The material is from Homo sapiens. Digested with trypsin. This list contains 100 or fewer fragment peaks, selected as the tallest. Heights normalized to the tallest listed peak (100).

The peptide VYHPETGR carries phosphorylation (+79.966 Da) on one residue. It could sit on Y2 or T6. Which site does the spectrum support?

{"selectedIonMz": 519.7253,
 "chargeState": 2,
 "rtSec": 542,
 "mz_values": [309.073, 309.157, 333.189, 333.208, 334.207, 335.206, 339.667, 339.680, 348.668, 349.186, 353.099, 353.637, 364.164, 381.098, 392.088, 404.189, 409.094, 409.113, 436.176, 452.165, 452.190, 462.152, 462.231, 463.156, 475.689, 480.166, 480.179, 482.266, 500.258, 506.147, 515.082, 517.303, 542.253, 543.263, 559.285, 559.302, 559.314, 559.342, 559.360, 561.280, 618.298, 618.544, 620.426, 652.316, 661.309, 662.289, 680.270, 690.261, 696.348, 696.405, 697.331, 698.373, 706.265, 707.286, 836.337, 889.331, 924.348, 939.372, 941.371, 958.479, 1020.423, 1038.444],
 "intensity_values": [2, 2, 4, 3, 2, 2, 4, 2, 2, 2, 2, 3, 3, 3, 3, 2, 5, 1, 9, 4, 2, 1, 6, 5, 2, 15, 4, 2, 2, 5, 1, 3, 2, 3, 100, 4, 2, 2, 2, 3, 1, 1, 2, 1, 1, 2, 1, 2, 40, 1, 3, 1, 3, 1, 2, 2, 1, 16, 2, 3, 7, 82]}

The residue carrying it is Y2: VY[+79.9663]HPETGR. When tested against b3 at 480.166, y5 at 559.285 and y6 at 696.348, the placement at Y2 holds and the placement at T6 does not.

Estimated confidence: 99%
Annotated peaks: [(559.285, "y5"), (1038.444, "prec"), (696.348, "y6"), (939.372, "y7"), (480.166, "b3"), (462.231, "y4"), (452.165, "a3"), (333.189, "y3"), (339.667, "y6-H2O 2+"), (353.637, "b5 2+"), (706.265, "b5"), (381.098, "Y[+79.9663]H internal"), (364.164, "HPE internal"), (542.253, "y5-NH3"), (348.668, "y6 2+"), (353.099, "Y[+79.9663]H-CO internal"), (462.152, "b3-H2O")]